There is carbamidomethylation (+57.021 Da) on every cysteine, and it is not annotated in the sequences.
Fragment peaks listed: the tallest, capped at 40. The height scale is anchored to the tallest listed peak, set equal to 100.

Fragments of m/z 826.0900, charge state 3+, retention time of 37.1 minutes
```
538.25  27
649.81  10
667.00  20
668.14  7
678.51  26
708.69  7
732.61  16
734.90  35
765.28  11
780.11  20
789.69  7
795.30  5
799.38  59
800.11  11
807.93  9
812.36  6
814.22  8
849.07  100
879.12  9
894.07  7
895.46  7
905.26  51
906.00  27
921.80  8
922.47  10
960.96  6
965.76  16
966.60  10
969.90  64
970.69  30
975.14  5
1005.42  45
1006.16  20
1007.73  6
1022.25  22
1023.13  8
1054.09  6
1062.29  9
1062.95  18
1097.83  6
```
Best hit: [Gln->pyro-Glu]-QAVANAEIVELPHVMVHDEVHR
Conf.: 0.90
PTMs: cyclisation to pyroglutamate on the N-terminus; Theoretical neutral mass: 2475.2329 Da; Matched intensity: 66%; Bonds covered: 10 of 21; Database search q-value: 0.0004; Protein: Trigger factor (tig, A0A2T5ILQ5); Location: 294-315; Species: Trichococcus patagoniensis; Precursor neutral mass: 2475.248 Da
Ion assignments: 667.00 [b7], 668.14 [b7 isotope], 678.51 [b13^2+ or y11^2+], 708.69 [y18^3+], 734.90 [y12^2+], 765.28 [y20^3+], 780.11 [b8], 799.38 [y13^2+], 849.07 [y14^2+], 879.12 [b9], 905.26 [y15^2+], 969.90 [y16^2+], 1005.42 [y17^2+], 1022.25 [y8], 1023.13 [y8 isotope], 1062.95 [y18^2+], 1097.83 [y19^2+]

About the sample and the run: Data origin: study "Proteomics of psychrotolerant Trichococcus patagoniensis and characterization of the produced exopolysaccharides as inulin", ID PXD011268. The biological source of the sample is Trichococcus patagoniensis. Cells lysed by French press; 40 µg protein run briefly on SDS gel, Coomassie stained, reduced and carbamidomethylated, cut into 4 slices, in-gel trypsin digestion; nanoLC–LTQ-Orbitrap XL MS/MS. The enzyme used for digestion was trypsin. The method of fragmentation was CID. Expect fragment mass errors of up to 0.5 m/z.